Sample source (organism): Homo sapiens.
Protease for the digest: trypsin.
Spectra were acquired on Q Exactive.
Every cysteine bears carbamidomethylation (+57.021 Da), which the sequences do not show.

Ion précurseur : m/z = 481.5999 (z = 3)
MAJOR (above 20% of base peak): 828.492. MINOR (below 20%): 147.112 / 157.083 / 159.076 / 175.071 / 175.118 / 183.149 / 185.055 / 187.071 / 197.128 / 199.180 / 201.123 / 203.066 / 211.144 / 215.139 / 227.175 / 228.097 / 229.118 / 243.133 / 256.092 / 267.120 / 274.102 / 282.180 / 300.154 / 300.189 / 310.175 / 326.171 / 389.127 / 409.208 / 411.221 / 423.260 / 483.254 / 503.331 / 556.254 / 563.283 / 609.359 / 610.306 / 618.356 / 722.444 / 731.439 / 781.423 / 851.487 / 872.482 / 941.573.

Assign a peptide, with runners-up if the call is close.
DSADLLPLDSLKR, 0.99

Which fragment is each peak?
- internal-SA, 159.076
- a2, 175.071
- y1, 175.118
- internal-LP-CO, 183.149
- b2-H2O, 185.055
- internal-AD, 187.071
- internal-LL-CO, 199.180
- internal-SL, 201.123
- b2, 203.066
- internal-LP, 211.144
- internal-LL, 227.175
- internal-DL, 229.118
- b3-H2O, 256.092
- b3, 274.102
- internal-ADL, 300.154
- internal-PLD, 326.171
- b4, 389.127
- y4, 503.331
- y5, 618.356
- y6, 731.439
- y7, 828.492
- y8, 941.573

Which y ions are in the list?
y1, y4, y5, y6, y7 and y8.

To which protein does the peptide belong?
Nuclear receptor-interacting protein 2 (NRIP2, Q9BQI9), residues 95 to 107.